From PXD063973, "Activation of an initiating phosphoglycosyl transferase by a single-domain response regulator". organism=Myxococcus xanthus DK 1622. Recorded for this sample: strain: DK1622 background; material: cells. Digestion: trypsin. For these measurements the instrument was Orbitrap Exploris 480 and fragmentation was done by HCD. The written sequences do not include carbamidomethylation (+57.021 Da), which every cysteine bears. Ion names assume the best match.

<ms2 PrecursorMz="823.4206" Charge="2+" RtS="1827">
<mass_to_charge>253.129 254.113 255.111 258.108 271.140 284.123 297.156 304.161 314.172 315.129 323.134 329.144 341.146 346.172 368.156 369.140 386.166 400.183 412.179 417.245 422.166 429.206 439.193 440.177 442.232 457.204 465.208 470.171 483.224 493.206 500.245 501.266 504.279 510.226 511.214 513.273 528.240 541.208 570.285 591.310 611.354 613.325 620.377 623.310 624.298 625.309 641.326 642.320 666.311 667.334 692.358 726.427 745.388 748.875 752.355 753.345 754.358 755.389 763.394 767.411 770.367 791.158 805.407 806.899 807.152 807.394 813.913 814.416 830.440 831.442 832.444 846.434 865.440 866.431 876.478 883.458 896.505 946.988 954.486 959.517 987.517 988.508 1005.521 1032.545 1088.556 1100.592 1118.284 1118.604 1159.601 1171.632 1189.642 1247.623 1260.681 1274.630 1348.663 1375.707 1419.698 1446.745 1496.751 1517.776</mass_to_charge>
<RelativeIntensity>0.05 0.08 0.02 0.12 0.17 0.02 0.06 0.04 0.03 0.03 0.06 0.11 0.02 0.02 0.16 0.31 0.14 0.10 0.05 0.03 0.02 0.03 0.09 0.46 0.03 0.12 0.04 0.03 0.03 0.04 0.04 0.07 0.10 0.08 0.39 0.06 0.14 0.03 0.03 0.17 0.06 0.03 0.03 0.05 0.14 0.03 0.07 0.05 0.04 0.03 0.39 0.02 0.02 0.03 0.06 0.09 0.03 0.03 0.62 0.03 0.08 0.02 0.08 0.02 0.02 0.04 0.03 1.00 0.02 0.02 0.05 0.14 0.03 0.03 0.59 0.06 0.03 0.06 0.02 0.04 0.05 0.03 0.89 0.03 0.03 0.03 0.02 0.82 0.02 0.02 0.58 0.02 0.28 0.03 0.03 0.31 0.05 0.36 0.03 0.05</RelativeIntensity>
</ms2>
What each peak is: y(2) = 304.161; y(3) = 417.245; y(4) = 504.279; y(5) = 591.310; y(6) = 692.358; y(7) = 763.394; y(8) = 876.478; y(9) = 1005.521; y(10) = 1118.604; y(11) = 1189.642; y(12) = 1260.681; y(13) = 1375.707; y(14) = 1446.745; y(15) = 1517.776; b(3) = 271.140; b(4) = 386.166; b(5) = 457.204; b(6) = 528.240; b(7) = 641.326; b(8) = 770.367; b(9) = 883.458; b(10) = 954.486; y(7)-H2O = 745.388; y(9)-H2O = 987.517; y(10)-H2O = 1100.592; y(11)-H2O = 1171.632; b(3)-H2O = 253.129; b(3)-NH3 = 254.113; b(4)-H2O = 368.156; b(4)-NH3 = 369.140; b(5)-H2O = 439.193; b(5)-NH3 = 440.177; b(6)-H2O = 510.226; b(6)-NH3 = 511.214; b(7)-H2O = 623.310; b(7)-NH3 = 624.298; b(8)-H2O = 752.355; b(8)-NH3 = 753.345; b(9)-H2O = 865.440; b(9)-NH3 = 866.431; a(5) = 429.206; a(6) = 500.245; precursor-H2O++ = 814.416; internal AAD = 258.108; internal ALE = 314.172; internal AADA = 329.144
Sequence: QAADAALELATSSLER, probability 99%
Elemental formula: C68H116N20O27
Bonds covered: 14 of 15
Protein: Efflux transporter, RND family, MFP subunit (MXAN_2968, Q1D846)
Location: 120-135
Organism: Myxococcus xanthus
Order taken from the database: E15-R16